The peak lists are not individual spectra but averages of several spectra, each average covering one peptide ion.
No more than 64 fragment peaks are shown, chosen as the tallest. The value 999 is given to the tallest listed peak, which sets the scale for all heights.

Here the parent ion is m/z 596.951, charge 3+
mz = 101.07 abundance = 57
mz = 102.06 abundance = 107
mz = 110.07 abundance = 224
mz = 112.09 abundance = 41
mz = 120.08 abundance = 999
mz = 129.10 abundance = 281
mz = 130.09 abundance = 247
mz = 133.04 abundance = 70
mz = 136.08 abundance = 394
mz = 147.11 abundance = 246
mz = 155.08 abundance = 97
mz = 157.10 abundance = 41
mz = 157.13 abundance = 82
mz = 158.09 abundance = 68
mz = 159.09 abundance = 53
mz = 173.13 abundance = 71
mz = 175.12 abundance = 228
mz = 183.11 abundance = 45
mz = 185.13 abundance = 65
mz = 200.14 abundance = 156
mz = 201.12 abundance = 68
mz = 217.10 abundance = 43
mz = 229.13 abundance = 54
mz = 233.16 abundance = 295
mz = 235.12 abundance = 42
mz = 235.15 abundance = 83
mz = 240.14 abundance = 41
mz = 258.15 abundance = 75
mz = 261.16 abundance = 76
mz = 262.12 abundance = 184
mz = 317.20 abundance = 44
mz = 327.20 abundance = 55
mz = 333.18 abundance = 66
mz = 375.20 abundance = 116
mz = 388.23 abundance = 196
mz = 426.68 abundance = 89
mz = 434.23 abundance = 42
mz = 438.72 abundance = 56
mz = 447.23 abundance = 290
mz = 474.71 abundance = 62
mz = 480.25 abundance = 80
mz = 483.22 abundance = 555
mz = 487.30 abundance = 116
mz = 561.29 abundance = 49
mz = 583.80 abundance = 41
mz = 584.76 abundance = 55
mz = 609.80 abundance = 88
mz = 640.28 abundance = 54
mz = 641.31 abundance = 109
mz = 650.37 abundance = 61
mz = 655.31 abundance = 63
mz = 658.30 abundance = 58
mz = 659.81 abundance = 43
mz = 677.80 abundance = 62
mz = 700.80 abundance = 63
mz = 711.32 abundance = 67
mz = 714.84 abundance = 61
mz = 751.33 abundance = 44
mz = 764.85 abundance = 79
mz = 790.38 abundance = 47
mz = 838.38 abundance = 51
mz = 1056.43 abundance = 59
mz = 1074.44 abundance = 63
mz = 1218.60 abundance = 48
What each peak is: 147.11 = y1, 333.18 = y3, 480.25 = y4, 640.28 = y5, 711.32 = y6, 1074.44 = y9, 764.85 = y13^2+, 838.38 = y14^2+, 261.16 = b2, 375.20 = b3, 129.10 = y1-H2O, 130.09 = y1-NH3, 258.15 = y2-H2O, 1056.43 = y9-H2O, 233.16 = a2, 327.20 = internal NLV, 101.07 = imm. Q, 102.06 = imm. E, 120.08 = imm. F, 133.04 = imm. C(cam)
Top hit: LFNLVQPDIAC[Carbamidomethyl]FGEK with a potassium ion in place of a proton (+37.956 Da); the site is not settled (prob. 0.99)

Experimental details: Sample origin: Escherichia coli. Frag. method: HCD.